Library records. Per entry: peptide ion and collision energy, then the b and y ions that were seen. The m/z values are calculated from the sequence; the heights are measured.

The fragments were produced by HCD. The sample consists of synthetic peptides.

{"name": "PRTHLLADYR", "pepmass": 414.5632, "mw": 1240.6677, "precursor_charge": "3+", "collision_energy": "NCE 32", "peakList": [
  {"mz": 338.182, "intensity": 1.00, "ion": "y2"},
  {"mz": 492.268, "intensity": 0.81, "ion": "b4"},
  {"mz": 637.330, "intensity": 0.28, "ion": "y5"},
  {"mz": 524.246, "intensity": 0.26, "ion": "y4"},
  {"mz": 246.638, "intensity": 0.16, "ion": "b4^2"},
  {"mz": 605.352, "intensity": 0.15, "ion": "b5"},
  {"mz": 303.180, "intensity": 0.13, "ion": "b5^2"},
  {"mz": 175.119, "intensity": 0.09, "ion": "y1"},
  {"mz": 453.209, "intensity": 0.06, "ion": "y3"},
  {"mz": 254.161, "intensity": 0.04, "ion": "b2"},
  {"mz": 359.722, "intensity": 0.04, "ion": "b6^2"},
  {"mz": 750.414, "intensity": 0.04, "ion": "y6"},
  {"mz": 452.754, "intensity": 0.03, "ion": "b8^2"},
  {"mz": 355.209, "intensity": 0.02, "ion": "b3"}
]}

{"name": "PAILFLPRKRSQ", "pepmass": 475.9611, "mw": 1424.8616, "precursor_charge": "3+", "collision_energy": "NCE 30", "peakList": [
  {"mz": 664.912, "intensity": 1.00, "ion": "y11^2"},
  {"mz": 629.393, "intensity": 0.87, "ion": "y10^2"},
  {"mz": 572.851, "intensity": 0.46, "ion": "y9^2"},
  {"mz": 169.097, "intensity": 0.31, "ion": "b2"},
  {"mz": 516.309, "intensity": 0.18, "ion": "y8^2"},
  {"mz": 282.181, "intensity": 0.07, "ion": "b3"},
  {"mz": 442.775, "intensity": 0.03, "ion": "y7^2"},
  {"mz": 386.233, "intensity": 0.02, "ion": "y6^2"},
  {"mz": 395.265, "intensity": 0.01, "ion": "b4"}
]}

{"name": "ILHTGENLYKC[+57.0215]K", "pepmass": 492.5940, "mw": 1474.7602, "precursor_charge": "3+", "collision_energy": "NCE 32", "peakList": [
  {"mz": 625.303, "intensity": 1.00, "ion": "y10^2"},
  {"mz": 307.143, "intensity": 0.92, "ion": "y2"},
  {"mz": 598.302, "intensity": 0.77, "ion": "y4"},
  {"mz": 556.774, "intensity": 0.63, "ion": "y9^2"},
  {"mz": 435.238, "intensity": 0.42, "ion": "y3"},
  {"mz": 765.389, "intensity": 0.38, "ion": "b7"},
  {"mz": 364.234, "intensity": 0.24, "ion": "b3"},
  {"mz": 1011.493, "intensity": 0.24, "ion": "y8"},
  {"mz": 1112.541, "intensity": 0.24, "ion": "y9"},
  {"mz": 506.250, "intensity": 0.21, "ion": "y8^2"},
  {"mz": 711.386, "intensity": 0.16, "ion": "y5"},
  {"mz": 681.845, "intensity": 0.15, "ion": "y11^2"},
  {"mz": 651.346, "intensity": 0.14, "ion": "b6"},
  {"mz": 299.655, "intensity": 0.13, "ion": "y4^2"},
  {"mz": 227.175, "intensity": 0.12, "ion": "b2"},
  {"mz": 825.429, "intensity": 0.12, "ion": "y6"},
  {"mz": 147.113, "intensity": 0.11, "ion": "y1"},
  {"mz": 356.197, "intensity": 0.09, "ion": "y5^2"},
  {"mz": 383.198, "intensity": 0.08, "ion": "b7^2"},
  {"mz": 413.218, "intensity": 0.08, "ion": "y6^2"},
  {"mz": 878.473, "intensity": 0.08, "ion": "b8"},
  {"mz": 465.282, "intensity": 0.03, "ion": "b4"},
  {"mz": 954.471, "intensity": 0.03, "ion": "y7"},
  {"mz": 326.177, "intensity": 0.02, "ion": "b6^2"},
  {"mz": 477.739, "intensity": 0.02, "ion": "y7^2"}
]}

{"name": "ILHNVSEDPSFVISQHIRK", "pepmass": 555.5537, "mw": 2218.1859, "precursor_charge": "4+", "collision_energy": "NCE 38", "peakList": [
  {"mz": 768.448, "intensity": 1.00, "ion": "y6"},
  {"mz": 881.532, "intensity": 0.82, "ion": "y7"},
  {"mz": 364.234, "intensity": 0.42, "ion": "b3"},
  {"mz": 607.854, "intensity": 0.42, "ion": "y10^2"},
  {"mz": 478.277, "intensity": 0.40, "ion": "b4"},
  {"mz": 564.338, "intensity": 0.40, "ion": "y9^2"},
  {"mz": 577.346, "intensity": 0.40, "ion": "b5"},
  {"mz": 656.380, "intensity": 0.37, "ion": "y11^2"},
  {"mz": 441.269, "intensity": 0.34, "ion": "y7^2"},
  {"mz": 980.600, "intensity": 0.33, "ion": "y8"},
  {"mz": 147.113, "intensity": 0.32, "ion": "y1"},
  {"mz": 553.357, "intensity": 0.31, "ion": "y4"},
  {"mz": 490.804, "intensity": 0.30, "ion": "y8^2"},
  {"mz": 384.727, "intensity": 0.26, "ion": "y6^2"},
  {"mz": 908.447, "intensity": 0.26, "ion": "b8"},
  {"mz": 681.415, "intensity": 0.23, "ion": "y5"},
  {"mz": 303.214, "intensity": 0.22, "ion": "y2"},
  {"mz": 664.378, "intensity": 0.20, "ion": "b6"},
  {"mz": 416.298, "intensity": 0.17, "ion": "y3"},
  {"mz": 437.923, "intensity": 0.17, "ion": "y11^3"},
  {"mz": 1127.668, "intensity": 0.12, "ion": "y9"},
  {"mz": 1214.700, "intensity": 0.08, "ion": "y10"},
  {"mz": 332.692, "intensity": 0.06, "ion": "b6^2"},
  {"mz": 793.420, "intensity": 0.06, "ion": "b7"},
  {"mz": 227.175, "intensity": 0.05, "ion": "b2"},
  {"mz": 277.182, "intensity": 0.05, "ion": "y4^2"},
  {"mz": 454.727, "intensity": 0.04, "ion": "b8^2"},
  {"mz": 548.290, "intensity": 0.04, "ion": "y14^3"},
  {"mz": 726.380, "intensity": 0.04, "ion": "b13^2"},
  {"mz": 185.124, "intensity": 0.03, "ion": "y4^3"}
]}

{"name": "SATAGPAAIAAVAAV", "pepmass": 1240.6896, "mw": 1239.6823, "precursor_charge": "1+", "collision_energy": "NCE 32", "peakList": [
  {"mz": 627.310, "intensity": 1.00, "ion": "b8"},
  {"mz": 740.394, "intensity": 0.44, "ion": "b9"},
  {"mz": 556.273, "intensity": 0.38, "ion": "b7"},
  {"mz": 811.431, "intensity": 0.36, "ion": "b10"},
  {"mz": 882.468, "intensity": 0.31, "ion": "b11"},
  {"mz": 388.183, "intensity": 0.18, "ion": "b5"},
  {"mz": 331.161, "intensity": 0.10, "ion": "b4"},
  {"mz": 981.536, "intensity": 0.10, "ion": "b12"},
  {"mz": 485.235, "intensity": 0.09, "ion": "b6"},
  {"mz": 260.124, "intensity": 0.06, "ion": "b3"},
  {"mz": 1052.573, "intensity": 0.04, "ion": "b13"},
  {"mz": 260.160, "intensity": 0.03, "ion": "y3"}
]}

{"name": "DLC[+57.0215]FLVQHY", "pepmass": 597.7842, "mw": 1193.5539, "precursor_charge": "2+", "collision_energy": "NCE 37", "peakList": [
  {"mz": 319.140, "intensity": 1.00, "ion": "y2"},
  {"mz": 389.149, "intensity": 0.26, "ion": "b3"},
  {"mz": 229.118, "intensity": 0.21, "ion": "b2"},
  {"mz": 546.267, "intensity": 0.21, "ion": "y4"},
  {"mz": 659.351, "intensity": 0.20, "ion": "y5"},
  {"mz": 447.199, "intensity": 0.15, "ion": "y3"},
  {"mz": 806.420, "intensity": 0.13, "ion": "y6"},
  {"mz": 966.450, "intensity": 0.07, "ion": "y7"},
  {"mz": 182.081, "intensity": 0.03, "ion": "y1"},
  {"mz": 536.217, "intensity": 0.03, "ion": "b4"},
  {"mz": 649.301, "intensity": 0.01, "ion": "b5"}
]}

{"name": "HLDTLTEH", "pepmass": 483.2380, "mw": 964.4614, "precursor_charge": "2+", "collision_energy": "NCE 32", "peakList": [
  {"mz": 156.077, "intensity": 1.00, "ion": "y1"},
  {"mz": 251.150, "intensity": 0.44, "ion": "b2"},
  {"mz": 715.326, "intensity": 0.24, "ion": "y6"},
  {"mz": 828.410, "intensity": 0.19, "ion": "y7"},
  {"mz": 386.167, "intensity": 0.16, "ion": "y3"},
  {"mz": 285.119, "intensity": 0.14, "ion": "y2"},
  {"mz": 810.399, "intensity": 0.12, "ion": "b7"},
  {"mz": 467.225, "intensity": 0.11, "ion": "b4"},
  {"mz": 600.299, "intensity": 0.10, "ion": "y5"},
  {"mz": 366.177, "intensity": 0.08, "ion": "b3"},
  {"mz": 580.309, "intensity": 0.08, "ion": "b5"},
  {"mz": 681.357, "intensity": 0.05, "ion": "b6"},
  {"mz": 499.251, "intensity": 0.04, "ion": "y4"}
]}

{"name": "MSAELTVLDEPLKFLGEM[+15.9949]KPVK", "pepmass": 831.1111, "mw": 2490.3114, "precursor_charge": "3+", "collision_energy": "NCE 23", "peakList": [
  {"mz": 980.545, "intensity": 1.00, "ion": "y17^2"},
  {"mz": 880.487, "intensity": 0.55, "ion": "y15^2"},
  {"mz": 930.021, "intensity": 0.45, "ion": "y16^2"},
  {"mz": 1037.087, "intensity": 0.45, "ion": "y18^2"},
  {"mz": 823.945, "intensity": 0.36, "ion": "y14^2"},
  {"mz": 419.159, "intensity": 0.27, "ion": "b4"},
  {"mz": 1137.127, "intensity": 0.27, "ion": "y20^2"},
  {"mz": 1180.643, "intensity": 0.27, "ion": "y21^2"},
  {"mz": 219.080, "intensity": 0.18, "ion": "b2"},
  {"mz": 532.244, "intensity": 0.18, "ion": "b5"},
  {"mz": 766.431, "intensity": 0.18, "ion": "y13^2"},
  {"mz": 804.428, "intensity": 0.18, "ion": "y7"},
  {"mz": 1101.608, "intensity": 0.18, "ion": "y19^2"}
]}

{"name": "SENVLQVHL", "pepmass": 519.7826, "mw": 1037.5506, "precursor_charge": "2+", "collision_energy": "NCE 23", "peakList": [
  {"mz": 609.372, "intensity": 1.00, "ion": "y5"},
  {"mz": 822.483, "intensity": 0.64, "ion": "y7"},
  {"mz": 217.082, "intensity": 0.61, "ion": "b2"},
  {"mz": 331.125, "intensity": 0.39, "ion": "b3"},
  {"mz": 430.193, "intensity": 0.36, "ion": "b4"},
  {"mz": 496.288, "intensity": 0.35, "ion": "y4"},
  {"mz": 708.440, "intensity": 0.22, "ion": "y6"},
  {"mz": 269.161, "intensity": 0.17, "ion": "y2"},
  {"mz": 368.229, "intensity": 0.16, "ion": "y3"},
  {"mz": 411.745, "intensity": 0.12, "ion": "y7^2"},
  {"mz": 543.277, "intensity": 0.09, "ion": "b5"},
  {"mz": 454.235, "intensity": 0.03, "ion": "b8^2"},
  {"mz": 476.267, "intensity": 0.03, "ion": "y8^2"},
  {"mz": 671.336, "intensity": 0.02, "ion": "b6"},
  {"mz": 770.404, "intensity": 0.02, "ion": "b7"},
  {"mz": 132.102, "intensity": 0.01, "ion": "y1"}
]}

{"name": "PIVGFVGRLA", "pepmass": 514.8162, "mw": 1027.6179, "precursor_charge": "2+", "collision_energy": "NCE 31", "peakList": [
  {"mz": 818.488, "intensity": 1.00, "ion": "y8"},
  {"mz": 211.144, "intensity": 0.75, "ion": "b2"},
  {"mz": 719.420, "intensity": 0.59, "ion": "y7"},
  {"mz": 515.330, "intensity": 0.26, "ion": "y5"},
  {"mz": 310.213, "intensity": 0.19, "ion": "b3"},
  {"mz": 367.234, "intensity": 0.17, "ion": "b4"},
  {"mz": 514.302, "intensity": 0.13, "ion": "b5"},
  {"mz": 931.572, "intensity": 0.12, "ion": "y9"},
  {"mz": 662.398, "intensity": 0.11, "ion": "y6"},
  {"mz": 416.262, "intensity": 0.10, "ion": "y4"},
  {"mz": 470.292, "intensity": 0.03, "ion": "b9^2"},
  {"mz": 413.750, "intensity": 0.02, "ion": "b8^2"},
  {"mz": 613.371, "intensity": 0.01, "ion": "b6"}
]}

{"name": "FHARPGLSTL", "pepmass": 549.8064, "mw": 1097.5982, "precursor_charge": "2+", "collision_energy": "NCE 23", "peakList": [
  {"mz": 814.478, "intensity": 1.00, "ion": "y8"},
  {"mz": 285.135, "intensity": 0.67, "ion": "b2"},
  {"mz": 484.259, "intensity": 0.55, "ion": "b9^2"},
  {"mz": 476.272, "intensity": 0.52, "ion": "y9^2"},
  {"mz": 512.273, "intensity": 0.24, "ion": "b4"},
  {"mz": 587.340, "intensity": 0.23, "ion": "y6"},
  {"mz": 779.431, "intensity": 0.14, "ion": "b7"},
  {"mz": 233.150, "intensity": 0.13, "ion": "y2"},
  {"mz": 433.735, "intensity": 0.13, "ion": "b8^2"},
  {"mz": 743.441, "intensity": 0.13, "ion": "y7"},
  {"mz": 866.463, "intensity": 0.11, "ion": "b8"},
  {"mz": 356.172, "intensity": 0.09, "ion": "b3"},
  {"mz": 320.182, "intensity": 0.07, "ion": "y3"},
  {"mz": 390.219, "intensity": 0.07, "ion": "b7^2"},
  {"mz": 967.511, "intensity": 0.06, "ion": "b9"},
  {"mz": 132.102, "intensity": 0.05, "ion": "y1"},
  {"mz": 951.537, "intensity": 0.02, "ion": "y9"}
]}

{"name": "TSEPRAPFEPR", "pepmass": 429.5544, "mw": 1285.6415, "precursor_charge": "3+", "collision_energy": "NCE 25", "peakList": [
  {"mz": 485.267, "intensity": 1.00, "ion": "y8^2"},
  {"mz": 593.304, "intensity": 0.66, "ion": "y10^2"},
  {"mz": 549.788, "intensity": 0.47, "ion": "y9^2"},
  {"mz": 272.172, "intensity": 0.26, "ion": "y2"},
  {"mz": 189.087, "intensity": 0.12, "ion": "b2"},
  {"mz": 401.214, "intensity": 0.02, "ion": "y3"},
  {"mz": 548.283, "intensity": 0.02, "ion": "y4"},
  {"mz": 645.336, "intensity": 0.02, "ion": "y5"},
  {"mz": 175.119, "intensity": 0.01, "ion": "y1"},
  {"mz": 323.171, "intensity": 0.01, "ion": "y5^2"},
  {"mz": 716.373, "intensity": 0.01, "ion": "y6"}
]}

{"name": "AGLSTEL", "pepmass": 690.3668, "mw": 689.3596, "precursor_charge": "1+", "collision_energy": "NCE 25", "peakList": [
  {"mz": 559.272, "intensity": 1.00, "ion": "b6"},
  {"mz": 329.182, "intensity": 0.61, "ion": "b4"},
  {"mz": 430.230, "intensity": 0.30, "ion": "b5"},
  {"mz": 449.224, "intensity": 0.30, "ion": "y4"},
  {"mz": 362.192, "intensity": 0.29, "ion": "y3"},
  {"mz": 562.308, "intensity": 0.10, "ion": "y5"},
  {"mz": 242.150, "intensity": 0.09, "ion": "b3"},
  {"mz": 261.145, "intensity": 0.07, "ion": "y2"},
  {"mz": 619.330, "intensity": 0.03, "ion": "y6"}
]}

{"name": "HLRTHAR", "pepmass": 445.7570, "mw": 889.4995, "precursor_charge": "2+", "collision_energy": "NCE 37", "peakList": [
  {"mz": 175.119, "intensity": 1.00, "ion": "y1"},
  {"mz": 251.150, "intensity": 0.39, "ion": "b2"},
  {"mz": 323.183, "intensity": 0.30, "ion": "b5^2"},
  {"mz": 484.263, "intensity": 0.27, "ion": "y4"},
  {"mz": 645.358, "intensity": 0.22, "ion": "b5"},
  {"mz": 716.395, "intensity": 0.15, "ion": "b6"},
  {"mz": 377.228, "intensity": 0.14, "ion": "y6^2"},
  {"mz": 358.701, "intensity": 0.11, "ion": "b6^2"},
  {"mz": 246.156, "intensity": 0.09, "ion": "y2"},
  {"mz": 383.215, "intensity": 0.09, "ion": "y3"},
  {"mz": 407.251, "intensity": 0.07, "ion": "b3"},
  {"mz": 320.686, "intensity": 0.05, "ion": "y5^2"},
  {"mz": 508.299, "intensity": 0.05, "ion": "b4"},
  {"mz": 640.364, "intensity": 0.04, "ion": "y5"}
]}